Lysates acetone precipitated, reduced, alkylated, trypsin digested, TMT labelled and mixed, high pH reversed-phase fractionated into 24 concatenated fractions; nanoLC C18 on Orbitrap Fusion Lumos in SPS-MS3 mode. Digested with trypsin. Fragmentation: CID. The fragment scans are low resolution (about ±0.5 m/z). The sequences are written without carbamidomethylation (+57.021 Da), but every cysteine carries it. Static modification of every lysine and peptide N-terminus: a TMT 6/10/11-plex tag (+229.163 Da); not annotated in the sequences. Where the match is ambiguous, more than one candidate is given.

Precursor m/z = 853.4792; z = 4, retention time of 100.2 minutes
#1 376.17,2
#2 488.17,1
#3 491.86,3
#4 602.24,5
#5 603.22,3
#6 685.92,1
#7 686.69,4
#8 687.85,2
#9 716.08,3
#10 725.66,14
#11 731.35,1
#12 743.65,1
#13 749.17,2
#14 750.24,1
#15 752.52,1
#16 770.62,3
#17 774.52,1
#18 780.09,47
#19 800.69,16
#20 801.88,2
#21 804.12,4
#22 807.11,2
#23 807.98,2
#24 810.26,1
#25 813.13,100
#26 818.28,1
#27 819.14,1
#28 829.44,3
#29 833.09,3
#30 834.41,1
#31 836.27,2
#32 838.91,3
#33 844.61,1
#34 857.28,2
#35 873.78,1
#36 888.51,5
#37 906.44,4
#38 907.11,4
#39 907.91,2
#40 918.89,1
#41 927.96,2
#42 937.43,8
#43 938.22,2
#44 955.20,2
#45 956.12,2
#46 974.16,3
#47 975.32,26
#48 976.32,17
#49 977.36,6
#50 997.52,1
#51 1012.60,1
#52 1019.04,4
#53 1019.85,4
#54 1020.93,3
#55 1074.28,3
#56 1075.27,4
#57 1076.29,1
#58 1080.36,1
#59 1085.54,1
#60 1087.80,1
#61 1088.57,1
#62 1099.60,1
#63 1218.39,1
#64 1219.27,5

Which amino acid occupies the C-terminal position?
Lysine, written K.

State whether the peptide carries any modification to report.
No reportable modification.

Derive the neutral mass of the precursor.
The neutral mass is 3409.888 Da, from (m/z − 1.00728) × 4.

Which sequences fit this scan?
LWEAGKLDLDLPVQHYVPEFPEK - 0.99

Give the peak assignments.
813.13 (b17^3), 780.09 (b16^3), 975.32 (y6), 976.32 (y6 13C), 800.69 (b10^2), 725.66 (b15^3), 937.43 (b20^3), 602.24 (y3), 906.44 (y13^2), 1019.04 (b14^2), 1074.28 (y7), 749.17 (y4)

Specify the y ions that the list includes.
y3, y4, y6, y7 and y13.

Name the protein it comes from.
Serine beta-lactamase-like protein LACTB, mitochondrial (Lactb, Q9EP89), residues 175 to 197.

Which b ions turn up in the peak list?
b10, b14, b15, b16, b17 and b20.

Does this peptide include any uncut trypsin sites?
Number missed: 1, directly after K6.